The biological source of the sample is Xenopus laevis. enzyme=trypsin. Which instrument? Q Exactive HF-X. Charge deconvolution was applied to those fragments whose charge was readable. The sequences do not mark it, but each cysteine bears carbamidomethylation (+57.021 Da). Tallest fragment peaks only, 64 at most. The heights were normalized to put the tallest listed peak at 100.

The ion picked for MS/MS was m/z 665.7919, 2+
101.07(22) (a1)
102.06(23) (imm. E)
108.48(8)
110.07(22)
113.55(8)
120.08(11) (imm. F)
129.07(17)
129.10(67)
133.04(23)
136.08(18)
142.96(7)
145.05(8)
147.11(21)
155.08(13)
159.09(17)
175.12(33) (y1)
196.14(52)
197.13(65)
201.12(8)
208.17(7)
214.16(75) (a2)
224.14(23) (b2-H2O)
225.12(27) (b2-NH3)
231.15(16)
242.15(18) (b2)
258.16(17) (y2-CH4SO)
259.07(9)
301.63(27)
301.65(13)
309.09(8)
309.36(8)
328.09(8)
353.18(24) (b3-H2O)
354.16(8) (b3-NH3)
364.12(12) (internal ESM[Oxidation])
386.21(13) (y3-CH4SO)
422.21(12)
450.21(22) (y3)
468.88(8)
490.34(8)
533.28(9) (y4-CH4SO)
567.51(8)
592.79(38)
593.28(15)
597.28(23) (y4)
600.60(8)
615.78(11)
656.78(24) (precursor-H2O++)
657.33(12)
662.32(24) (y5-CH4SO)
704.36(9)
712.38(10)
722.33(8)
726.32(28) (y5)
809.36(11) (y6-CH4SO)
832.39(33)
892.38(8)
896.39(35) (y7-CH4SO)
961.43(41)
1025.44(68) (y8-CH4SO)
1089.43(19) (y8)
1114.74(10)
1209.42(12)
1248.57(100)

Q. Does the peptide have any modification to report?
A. Yes. To report: oxidation on M5 and oxidation on M9.

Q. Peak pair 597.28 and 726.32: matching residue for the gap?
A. The peaks are 129.04 apart, matching glutamate (E) with residue mass 129.04.

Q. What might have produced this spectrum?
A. QIESM[Oxidation]EFQM[Oxidation]R (99%)